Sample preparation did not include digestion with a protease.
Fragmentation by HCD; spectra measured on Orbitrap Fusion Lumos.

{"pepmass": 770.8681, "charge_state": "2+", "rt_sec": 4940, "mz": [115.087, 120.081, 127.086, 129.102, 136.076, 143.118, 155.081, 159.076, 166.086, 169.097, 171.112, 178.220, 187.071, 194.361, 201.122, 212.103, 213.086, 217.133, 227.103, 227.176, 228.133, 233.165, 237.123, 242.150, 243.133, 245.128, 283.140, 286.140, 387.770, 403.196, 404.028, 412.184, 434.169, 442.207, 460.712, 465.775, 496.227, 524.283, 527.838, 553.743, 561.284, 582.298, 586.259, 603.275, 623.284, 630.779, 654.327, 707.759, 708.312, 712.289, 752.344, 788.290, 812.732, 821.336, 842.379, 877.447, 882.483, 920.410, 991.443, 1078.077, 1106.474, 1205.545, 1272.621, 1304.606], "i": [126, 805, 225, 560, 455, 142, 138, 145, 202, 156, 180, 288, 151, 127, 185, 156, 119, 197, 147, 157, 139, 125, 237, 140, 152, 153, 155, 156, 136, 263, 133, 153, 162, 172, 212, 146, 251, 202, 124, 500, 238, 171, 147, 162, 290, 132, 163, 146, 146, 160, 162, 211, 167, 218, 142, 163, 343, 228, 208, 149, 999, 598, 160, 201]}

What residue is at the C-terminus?
It is phenylalanine (F).

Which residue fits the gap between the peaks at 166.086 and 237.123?
Here the gap is 71.037, a match for alanine (A) with its residue mass of 71.037.

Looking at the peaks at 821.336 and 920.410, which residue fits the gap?
The residue matching the gap of 99.074 is valine (V), residue mass 99.068.

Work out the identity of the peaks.
120.081 is imm. F, 166.086 is y1, 237.123 is y2, 286.140 is internal LGD, 460.712 is b9++, 496.227 is b10++, 553.743 is b11++, 603.275 is b12++, 821.336 is b8, 920.410 is b9, 991.443 is b10, 1106.474 is b11, 1205.545 is b12, 1304.606 is b13

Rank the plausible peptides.
1. GHLGDPEDVADVVAF [99%]

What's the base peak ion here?
What appears at m/z 1106.474 is b11, namely the first 11 residues (GHLGDPEDVAD), charge 1+.